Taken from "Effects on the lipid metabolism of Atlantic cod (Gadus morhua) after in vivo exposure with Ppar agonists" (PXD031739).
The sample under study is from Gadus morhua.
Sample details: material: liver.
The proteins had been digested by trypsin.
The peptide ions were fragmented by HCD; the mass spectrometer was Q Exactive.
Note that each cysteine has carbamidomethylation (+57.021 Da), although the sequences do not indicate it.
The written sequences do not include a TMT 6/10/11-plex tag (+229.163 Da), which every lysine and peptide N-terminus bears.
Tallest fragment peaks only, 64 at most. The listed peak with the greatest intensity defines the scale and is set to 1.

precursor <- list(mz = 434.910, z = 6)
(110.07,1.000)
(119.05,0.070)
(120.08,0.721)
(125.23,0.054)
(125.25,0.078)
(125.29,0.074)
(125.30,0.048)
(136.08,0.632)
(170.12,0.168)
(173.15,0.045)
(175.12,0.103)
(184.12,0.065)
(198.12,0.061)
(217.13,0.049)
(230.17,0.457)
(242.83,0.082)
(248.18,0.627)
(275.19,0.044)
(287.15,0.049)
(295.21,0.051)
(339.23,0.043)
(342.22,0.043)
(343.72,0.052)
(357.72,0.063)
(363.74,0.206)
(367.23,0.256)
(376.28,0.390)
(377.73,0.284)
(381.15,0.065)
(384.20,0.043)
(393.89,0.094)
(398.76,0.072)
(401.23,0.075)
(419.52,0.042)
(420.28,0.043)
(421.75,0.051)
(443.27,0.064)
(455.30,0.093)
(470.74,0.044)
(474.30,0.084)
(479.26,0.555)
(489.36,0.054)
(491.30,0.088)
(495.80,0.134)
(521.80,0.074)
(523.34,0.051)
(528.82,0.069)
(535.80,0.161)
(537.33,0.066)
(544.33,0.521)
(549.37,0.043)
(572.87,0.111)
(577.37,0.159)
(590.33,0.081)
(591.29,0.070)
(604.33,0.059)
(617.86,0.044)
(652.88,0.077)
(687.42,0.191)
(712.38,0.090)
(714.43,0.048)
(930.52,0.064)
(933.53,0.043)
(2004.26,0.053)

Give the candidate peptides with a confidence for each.
HPLHQDLHYFPFRPVDK
Estimated probability: 99%

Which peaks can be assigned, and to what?
  110.07 immonium H
  120.08 immonium F
  136.08 immonium Y
  184.12 b1++
  230.17 whole tag
  339.23 a1
  357.72 b4++
  367.23 b1
  376.28 y1
  381.15 int(HQD)
  401.23 int(PFR)
  421.75 b5++
  470.74 b6-NH3++
  479.26 b6++
  491.30 y2
  495.80 y6++
  535.80 b7++
  544.33 y7++
  549.37 a3
  577.37 b3
  591.29 int(PLHQD)
  604.33 b8++
  617.86 y8++
  687.42 y4
  712.38 int(PFRPVD)
  714.43 b4